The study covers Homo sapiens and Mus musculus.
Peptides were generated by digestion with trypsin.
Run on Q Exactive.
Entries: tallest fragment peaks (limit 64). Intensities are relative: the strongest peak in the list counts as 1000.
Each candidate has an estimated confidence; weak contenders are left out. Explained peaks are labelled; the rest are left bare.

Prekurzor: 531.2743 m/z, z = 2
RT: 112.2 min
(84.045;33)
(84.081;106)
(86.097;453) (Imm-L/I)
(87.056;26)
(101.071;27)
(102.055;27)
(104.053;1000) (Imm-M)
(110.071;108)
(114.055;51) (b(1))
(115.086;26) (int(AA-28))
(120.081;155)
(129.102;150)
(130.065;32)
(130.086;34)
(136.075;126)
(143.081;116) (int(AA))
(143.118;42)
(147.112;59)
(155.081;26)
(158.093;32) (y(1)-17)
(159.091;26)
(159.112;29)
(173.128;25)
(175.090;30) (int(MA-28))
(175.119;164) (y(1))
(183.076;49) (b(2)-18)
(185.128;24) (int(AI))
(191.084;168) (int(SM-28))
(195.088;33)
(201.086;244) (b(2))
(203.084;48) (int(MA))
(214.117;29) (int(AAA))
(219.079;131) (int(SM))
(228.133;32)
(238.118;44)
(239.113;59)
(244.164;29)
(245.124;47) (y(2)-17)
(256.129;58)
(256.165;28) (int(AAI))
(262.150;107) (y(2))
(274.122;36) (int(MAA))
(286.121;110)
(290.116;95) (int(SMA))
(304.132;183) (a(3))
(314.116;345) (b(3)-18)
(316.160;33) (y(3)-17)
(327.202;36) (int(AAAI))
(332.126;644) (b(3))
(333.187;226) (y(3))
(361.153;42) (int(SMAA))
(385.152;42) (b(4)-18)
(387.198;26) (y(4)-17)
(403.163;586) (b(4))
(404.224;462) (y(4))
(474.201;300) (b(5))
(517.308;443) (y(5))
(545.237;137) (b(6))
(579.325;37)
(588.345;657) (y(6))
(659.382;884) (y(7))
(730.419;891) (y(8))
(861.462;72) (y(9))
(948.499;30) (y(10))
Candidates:
1. [Acetyl]-ASMAAAIAASR	99%
Elemental formula: C43H76N14O15S; Theoretical neutral mass: 1060.5335 Da; Precursor mass error: +0.5 ppm; Matched intensity: 86%; Backbone bonds with an ion: 10 of 10; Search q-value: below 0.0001; Neutral mass: 1060.534 Da; Residues the ladder does not order: none